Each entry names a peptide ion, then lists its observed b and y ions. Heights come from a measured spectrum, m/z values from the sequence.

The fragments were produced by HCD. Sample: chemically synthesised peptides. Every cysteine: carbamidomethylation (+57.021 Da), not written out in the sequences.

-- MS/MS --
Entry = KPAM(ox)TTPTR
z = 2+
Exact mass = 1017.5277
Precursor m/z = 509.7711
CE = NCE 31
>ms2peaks
(175.119 11) = y1|(226.155 23) = b2|(276.167 3) = y2|(297.192 3) = b3|(373.219 11) = y3
(397.197 3) = y7^2|(445.724 99) = y8^2|(474.267 21) = y4|(545.275 1) = b5|(575.315 20) = y5
(646.323 17) = b6|(722.350 10) = y6|(793.387 51) = y7|(844.423 5) = b8|(890.440 100) = y8

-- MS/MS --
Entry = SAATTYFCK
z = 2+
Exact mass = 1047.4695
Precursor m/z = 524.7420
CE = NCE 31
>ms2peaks
(147.113 40) = y1|(159.076 100) = b2|(230.114 18) = b3|(307.143 54) = y2|(331.161 14) = b4
(454.212 35) = y3|(617.275 17) = y4|(718.323 34) = y5|(819.371 40) = y6|(890.408 42) = y7
(902.371 4) = b8|(961.445 2) = y8

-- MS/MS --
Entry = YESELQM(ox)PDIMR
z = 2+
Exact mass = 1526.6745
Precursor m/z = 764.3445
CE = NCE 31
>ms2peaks
(175.119 100) = y1|(293.113 65) = b2|(306.159 20) = y2|(380.145 51) = b3|(419.243 20) = y3
(453.712 5) = y7^2|(509.188 6) = b4|(534.270 28) = y4|(622.272 48) = b5|(631.323 88) = y5
(778.359 56) = y6|(897.366 16) = b7|(906.417 30) = y7|(1019.501 48) = y8|(1109.446 1) = b9
(1148.544 10) = y9|(1222.530 7) = b10|(1235.576 36) = y10

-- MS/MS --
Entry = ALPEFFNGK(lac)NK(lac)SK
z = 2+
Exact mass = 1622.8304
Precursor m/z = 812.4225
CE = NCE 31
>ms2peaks
(147.113 19) = y1|(185.128 14) = b2|(234.145 36) = y2|(282.181 4) = b3|(411.224 9) = b4
(434.261 12) = y3|(460.246 3) = y7^2|(533.780 5) = y8^2|(548.304 27) = y4|(558.292 6) = b5
(595.796 1) = b10^2|(607.314 11) = y9^2|(705.361 3) = b6|(720.362 100) = y11^2|(748.420 13) = y5
(776.904 3) = y12^2|(805.441 40) = y6|(919.484 48) = y7|(1066.553 50) = y8|(1076.541 1) = b9
(1213.621 56) = y9|(1342.664 16) = y10|(1390.700 1) = b11|(1439.717 16) = y11

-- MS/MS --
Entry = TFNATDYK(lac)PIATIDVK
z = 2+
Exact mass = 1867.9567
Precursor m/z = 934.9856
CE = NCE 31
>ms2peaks
(147.113 19) = y1|(246.181 18) = y2|(249.123 28) = b2|(361.208 13) = y3|(363.166 23) = b3
(434.203 19) = b4|(474.292 14) = y4|(535.251 9) = b5|(575.340 31) = y5|(610.350 2) = y10^2
(646.377 22) = y6|(650.278 6) = b6|(698.343 5) = b12^2|(759.461 3) = y7|(813.341 4) = b7
(856.514 100) = y8|(884.462 1) = y15^2|(1013.457 6) = b8|(1056.630 15) = y9|(1110.510 4) = b9
(1219.693 10) = y10|(1334.720 8) = y11|(1395.679 2) = b12|(1435.768 15) = y12|(1506.805 6) = y13
(1620.848 1) = y14

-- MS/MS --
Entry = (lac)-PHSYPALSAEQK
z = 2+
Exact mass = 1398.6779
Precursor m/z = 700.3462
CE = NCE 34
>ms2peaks
(147.113 38) = y1|(170.081 40) = b1|(275.171 19) = y2|(307.140 70) = b2|(394.172 56) = b3
(404.214 6) = y3|(475.251 11) = y4|(557.235 23) = b4|(562.283 17) = y5|(615.809 6) = y11^2
(675.367 12) = y6|(725.325 14) = b6|(746.404 8) = y7|(838.409 8) = b7|(843.457 100) = y8
(1006.520 28) = y9|(1093.552 35) = y10|(1125.521 12) = b10|(1230.611 20) = y11

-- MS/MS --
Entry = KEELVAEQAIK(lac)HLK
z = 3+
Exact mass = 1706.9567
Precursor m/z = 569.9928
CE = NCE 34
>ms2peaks
(147.113 43) = y1|(258.145 18) = b2|(260.197 21) = y2|(299.190 5) = y4^2|(300.174 3) = b5^2
(335.692 8) = b6^2|(355.732 18) = y5^2|(387.187 10) = b3|(391.250 11) = y6^2|(397.256 59) = y3
(400.213 6) = b7^2|(455.279 7) = y7^2|(500.271 33) = b4|(555.319 7) = y9^2|(597.372 90) = y4
(599.340 84) = b5|(604.854 6) = y10^2|(670.377 66) = b6|(710.456 75) = y5|(725.917 3) = y12^2
(781.433 4) = b13^2|(781.493 100) = y6|(790.438 4) = y13^2|(799.420 43) = b7|(909.552 33) = y7
(927.478 16) = b8|(998.515 16) = b9|(1038.594 20) = y8|(1109.631 28) = y9|(1111.599 8) = b10
(1208.700 8) = y10

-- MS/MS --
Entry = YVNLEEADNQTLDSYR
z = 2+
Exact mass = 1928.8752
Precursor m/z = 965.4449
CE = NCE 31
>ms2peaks
(175.119 63) = y1|(263.139 37) = b2|(338.182 12) = y2|(377.182 100) = b3|(425.214 29) = y3
(490.266 10) = b4|(540.241 16) = y4|(556.254 3) = y9^2|(653.325 11) = y5|(754.373 8) = y6
(819.388 2) = b7|(882.432 16) = y7|(996.474 8) = y8|(1048.458 6) = b9|(1111.501 29) = y9
(1182.539 29) = y10|(1311.581 13) = y11|(1440.624 9) = y12

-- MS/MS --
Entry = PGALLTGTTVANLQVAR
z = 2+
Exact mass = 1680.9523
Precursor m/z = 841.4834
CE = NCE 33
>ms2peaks
(155.081 20) = b2|(175.119 15) = y1|(226.119 82) = b3|(246.156 5) = y2|(339.203 58) = b4
(345.224 3) = y3|(452.287 16) = b5|(473.283 5) = y4|(553.334 3) = b6|(586.367 3) = y5
(610.356 2) = b7|(700.410 9) = y6|(771.447 19) = y7|(870.516 13) = y8|(971.563 22) = y9
(1072.611 19) = y10|(1129.632 67) = y11|(1230.680 100) = y12|(1343.764 47) = y13|(1456.848 6) = y14
(1527.885 2) = y15|(1584.907 3) = y16

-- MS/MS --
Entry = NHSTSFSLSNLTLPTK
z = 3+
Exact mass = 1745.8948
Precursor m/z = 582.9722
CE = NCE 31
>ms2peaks
(147.113 89) = y1|(248.160 12) = y2|(252.109 22) = b2|(280.176 4) = y5^2|(337.648 3) = b6^2
(339.141 9) = b3|(345.213 100) = y3|(440.189 13) = b4|(458.297 19) = y4|(527.221 16) = b5
(559.345 36) = y5|(672.429 14) = y6|(674.289 11) = b6|(761.321 42) = b7|(786.472 8) = y7
(873.504 45) = y8|(874.405 7) = b8|(986.588 18) = y9|(1073.620 1) = y10|(1075.480 4) = b10
(1188.564 2) = b11

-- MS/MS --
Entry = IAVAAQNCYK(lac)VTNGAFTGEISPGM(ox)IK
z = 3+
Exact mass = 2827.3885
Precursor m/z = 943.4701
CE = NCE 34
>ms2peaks
(147.113 43) = y1|(185.128 82) = b2|(260.197 15) = y2|(284.197 28) = b3|(355.234 23) = b4
(426.271 16) = b5|(561.307 76) = y5|(645.829 12) = b11^2|(648.339 100) = y6|(761.423 20) = y7
(947.487 48) = y9|(1001.004 25) = y18^2|(1081.019 26) = y19^2|(1134.552 84) = b21^2|(1138.040 14) = y20^2
(1195.603 37) = y11|(1358.159 26) = y25^2

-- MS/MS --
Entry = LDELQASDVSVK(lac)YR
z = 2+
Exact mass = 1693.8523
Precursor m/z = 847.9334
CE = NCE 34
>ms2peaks
(175.119 13) = y1|(229.118 51) = b2|(338.182 11) = y2|(358.161 66) = b3|(471.245 11) = b4
(538.298 15) = y3|(599.304 3) = b5|(637.367 10) = y4|(670.341 3) = b6|(724.399 34) = y5
(823.467 43) = y6|(938.494 25) = y7|(1025.526 74) = y8|(1096.563 100) = y9|(1224.622 53) = y10
(1337.706 12) = y11|(1466.749 3) = y12